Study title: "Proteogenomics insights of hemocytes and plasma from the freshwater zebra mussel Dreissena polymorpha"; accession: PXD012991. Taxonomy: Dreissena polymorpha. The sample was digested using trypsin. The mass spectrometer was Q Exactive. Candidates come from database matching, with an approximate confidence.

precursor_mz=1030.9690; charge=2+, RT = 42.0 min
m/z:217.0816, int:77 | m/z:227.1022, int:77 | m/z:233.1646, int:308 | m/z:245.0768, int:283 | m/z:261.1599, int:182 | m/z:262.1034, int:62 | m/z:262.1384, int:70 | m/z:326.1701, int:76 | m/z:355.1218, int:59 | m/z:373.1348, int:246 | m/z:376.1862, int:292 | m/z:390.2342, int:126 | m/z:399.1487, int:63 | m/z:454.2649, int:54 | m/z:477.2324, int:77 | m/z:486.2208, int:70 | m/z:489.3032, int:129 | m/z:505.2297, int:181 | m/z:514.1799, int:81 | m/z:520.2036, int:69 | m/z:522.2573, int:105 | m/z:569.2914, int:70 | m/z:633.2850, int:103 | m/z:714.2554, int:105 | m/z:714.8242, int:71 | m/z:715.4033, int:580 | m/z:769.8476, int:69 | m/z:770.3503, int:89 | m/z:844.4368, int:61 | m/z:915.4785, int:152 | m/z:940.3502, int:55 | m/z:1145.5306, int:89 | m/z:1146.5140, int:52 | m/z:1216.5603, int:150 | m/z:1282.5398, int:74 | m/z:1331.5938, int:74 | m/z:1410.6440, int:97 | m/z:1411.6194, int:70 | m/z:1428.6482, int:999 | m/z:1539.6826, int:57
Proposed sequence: FLDEQPDADDAEPEVKDK, 0.99
Molecular formula: C88H133N21O36
Share of listed intensity explained: 91%
Backbone bonds with an ion: 13 of 17
Measured neutral mass: 2059.923 Da
Stretches of unproven order: F1-L2, P13-E14, D17-K18
Peak identities: internal-DE-CO = 217.0816 | internal-EP = 227.1022 | a2 = 233.1646 | internal-DE = 245.0768 | b2 = 261.1599 | y2 = 262.1384 | internal-PEV = 326.1701 | internal-DEQ-H2O = 355.1218 | internal-DEQ = 373.1348 | b3 = 376.1862 | y3 = 390.2342 | internal-PDAD = 399.1487 | internal-PEVK = 454.2649 | a4 = 477.2324 | internal-LDEQ = 486.2208 | y4 = 489.3032 | b4 = 505.2297 | internal-PDADD = 514.1799 | internal-PEVKD = 569.2914 | b5 = 633.2850 | y13^2+ = 714.8242 | y6 = 715.4033 | y14-H2O^2+ = 769.8476 | y14-NH3^2+ = 770.3503 | y7 = 844.4368 | y8 = 915.4785 | y10 = 1145.5306 | y11 = 1216.5603 | y12 = 1331.5938 | y13-H2O = 1410.6440 | y13-NH3 = 1411.6194 | y13 = 1428.6482 | y14-NH3 = 1539.6826